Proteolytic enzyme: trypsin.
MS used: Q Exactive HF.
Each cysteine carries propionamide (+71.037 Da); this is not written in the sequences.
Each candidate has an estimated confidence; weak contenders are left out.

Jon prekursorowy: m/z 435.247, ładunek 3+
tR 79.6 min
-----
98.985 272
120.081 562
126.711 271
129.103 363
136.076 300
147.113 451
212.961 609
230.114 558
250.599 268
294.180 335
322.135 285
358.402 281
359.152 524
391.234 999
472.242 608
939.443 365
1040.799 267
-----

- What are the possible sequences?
  TQELLSQLPFK - firm, 99%

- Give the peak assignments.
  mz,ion
120.081,Imm-F
129.103,y1-H2O
147.113,y1
230.114,b2
294.180,y2
359.152,b3
391.234,y3
472.242,b4

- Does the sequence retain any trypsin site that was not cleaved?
  Missed cleavages: none.

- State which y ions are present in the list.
  y1, y2 and y3.